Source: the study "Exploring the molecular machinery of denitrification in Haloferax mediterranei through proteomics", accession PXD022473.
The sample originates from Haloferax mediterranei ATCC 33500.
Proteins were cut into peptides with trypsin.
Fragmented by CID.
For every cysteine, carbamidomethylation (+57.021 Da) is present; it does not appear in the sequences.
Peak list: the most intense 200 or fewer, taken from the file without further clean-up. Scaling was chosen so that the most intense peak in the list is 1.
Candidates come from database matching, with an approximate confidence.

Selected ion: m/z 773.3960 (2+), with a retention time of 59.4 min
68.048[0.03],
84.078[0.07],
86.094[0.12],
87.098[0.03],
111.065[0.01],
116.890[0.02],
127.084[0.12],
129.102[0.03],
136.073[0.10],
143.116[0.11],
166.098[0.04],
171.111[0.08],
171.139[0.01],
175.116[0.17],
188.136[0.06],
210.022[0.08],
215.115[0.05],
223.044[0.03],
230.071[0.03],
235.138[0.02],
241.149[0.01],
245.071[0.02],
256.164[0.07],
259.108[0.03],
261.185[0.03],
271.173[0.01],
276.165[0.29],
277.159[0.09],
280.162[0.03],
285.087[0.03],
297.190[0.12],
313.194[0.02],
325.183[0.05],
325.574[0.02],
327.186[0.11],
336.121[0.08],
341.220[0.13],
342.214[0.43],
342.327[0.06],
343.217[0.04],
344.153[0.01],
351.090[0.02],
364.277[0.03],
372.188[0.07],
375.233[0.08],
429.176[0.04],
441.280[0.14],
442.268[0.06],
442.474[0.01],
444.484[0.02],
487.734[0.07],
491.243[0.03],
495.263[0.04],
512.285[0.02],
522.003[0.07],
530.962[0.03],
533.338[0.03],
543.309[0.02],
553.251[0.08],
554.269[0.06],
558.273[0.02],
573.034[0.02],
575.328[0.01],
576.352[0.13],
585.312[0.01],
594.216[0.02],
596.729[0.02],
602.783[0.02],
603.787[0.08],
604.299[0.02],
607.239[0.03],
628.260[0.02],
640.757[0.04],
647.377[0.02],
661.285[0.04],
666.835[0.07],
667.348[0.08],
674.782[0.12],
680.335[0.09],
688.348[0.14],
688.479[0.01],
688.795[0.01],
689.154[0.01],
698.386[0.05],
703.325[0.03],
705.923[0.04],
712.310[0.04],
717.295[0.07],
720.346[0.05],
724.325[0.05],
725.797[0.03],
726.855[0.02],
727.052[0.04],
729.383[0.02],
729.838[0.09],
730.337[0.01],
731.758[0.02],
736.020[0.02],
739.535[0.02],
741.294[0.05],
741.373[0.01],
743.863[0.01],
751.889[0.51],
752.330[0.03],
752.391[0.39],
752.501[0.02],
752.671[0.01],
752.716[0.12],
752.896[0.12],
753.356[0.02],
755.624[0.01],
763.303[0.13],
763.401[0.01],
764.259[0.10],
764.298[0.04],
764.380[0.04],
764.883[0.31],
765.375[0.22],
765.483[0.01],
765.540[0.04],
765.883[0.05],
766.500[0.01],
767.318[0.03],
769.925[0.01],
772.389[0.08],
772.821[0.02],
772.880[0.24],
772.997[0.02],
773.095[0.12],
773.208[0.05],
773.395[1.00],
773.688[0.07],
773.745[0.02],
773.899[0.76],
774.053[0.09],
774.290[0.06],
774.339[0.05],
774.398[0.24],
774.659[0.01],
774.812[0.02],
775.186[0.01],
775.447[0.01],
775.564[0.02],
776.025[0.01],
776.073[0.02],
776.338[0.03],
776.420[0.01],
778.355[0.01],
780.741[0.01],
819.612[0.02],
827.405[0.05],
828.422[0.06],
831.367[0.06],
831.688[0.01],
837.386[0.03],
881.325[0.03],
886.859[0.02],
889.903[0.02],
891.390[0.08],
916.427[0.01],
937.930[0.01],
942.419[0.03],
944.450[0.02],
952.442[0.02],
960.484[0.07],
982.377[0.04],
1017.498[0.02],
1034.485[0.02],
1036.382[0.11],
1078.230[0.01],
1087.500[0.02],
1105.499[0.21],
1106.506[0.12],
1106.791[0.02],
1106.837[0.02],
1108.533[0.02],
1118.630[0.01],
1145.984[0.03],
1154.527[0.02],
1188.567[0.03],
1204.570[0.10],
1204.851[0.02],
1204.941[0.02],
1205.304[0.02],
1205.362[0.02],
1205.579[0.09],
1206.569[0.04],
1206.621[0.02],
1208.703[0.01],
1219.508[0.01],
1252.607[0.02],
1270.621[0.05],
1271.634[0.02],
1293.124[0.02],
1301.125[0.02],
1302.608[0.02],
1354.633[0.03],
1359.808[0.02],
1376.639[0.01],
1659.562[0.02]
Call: GIK[+43.0058]VYDEWHVTR, 80%; or [+43.0058]-GIKVYDEWHVTR, 10%
The site of the modification is ambiguous.
Precursor neutral mass: 1544.777 Da
Identified fragments (top candidate): 175.116 y1, 276.165 y2, 375.233 y3, 512.285 y4, 698.386 y5, 827.405 y6, 1105.499 y8, 553.251 y8^2, 1204.570 y9, 602.783 y9^2, 688.348 y10^2, 171.111 b2, 342.214 b3, 441.280 b4, 1034.485 b8, 1270.621 b10, 495.263 y4-NH3, 1087.500 y8-H2O, 325.183 b3-NH3, 831.367 b7-NH3, 1154.527 b9-NH3, 1252.607 b10-H2O, 1354.633 b11-NH3, 143.116 a2, 764.380 prec-H2O^2, 764.883 prec-NH3^2, 773.395 prec^2, 594.216 YDEW internal, 86.094 Imm-L/I, 136.073 Imm-Y, 87.098 Imm-L/I 13C, 343.217 b3 13C, 773.899 prec^2 13C, 1106.506 y8 13C, 1271.634 b10 13C